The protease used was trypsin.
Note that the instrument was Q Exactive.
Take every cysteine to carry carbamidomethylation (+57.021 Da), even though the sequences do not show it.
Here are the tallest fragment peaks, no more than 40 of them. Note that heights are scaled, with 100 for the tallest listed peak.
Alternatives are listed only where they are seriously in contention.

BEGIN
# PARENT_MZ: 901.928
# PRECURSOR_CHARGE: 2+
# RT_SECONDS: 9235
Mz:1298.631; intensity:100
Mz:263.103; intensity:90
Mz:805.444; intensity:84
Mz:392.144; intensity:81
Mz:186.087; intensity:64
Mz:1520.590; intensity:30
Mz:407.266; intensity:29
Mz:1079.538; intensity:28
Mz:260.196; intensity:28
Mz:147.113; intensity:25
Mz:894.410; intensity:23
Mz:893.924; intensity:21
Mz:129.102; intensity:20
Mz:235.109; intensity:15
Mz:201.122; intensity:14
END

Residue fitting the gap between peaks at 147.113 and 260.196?
Difference 113.083, in line with leucine or isoleucine (L/I) (residue mass 113.084).

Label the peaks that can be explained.
129.102: y1-H2O; 147.113: y1; 201.122: internal-LS; 235.109: a2; 260.196: y2; 263.103: b2; 392.144: b3; 407.266: y3; 805.444: y7; 1079.538: y9-NH3; 1298.631: y11

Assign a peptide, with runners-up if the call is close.
* FDELSDQYPDSVFIK (0.99)

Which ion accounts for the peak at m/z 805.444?
Peak m/z 805.444 -> y7: the last 7 residues (PDSVFIK), charge 1+.

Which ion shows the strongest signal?
What appears at m/z 1298.631 is y11, namely the last 11 residues (SDQYPDSVFIK), charge 1+.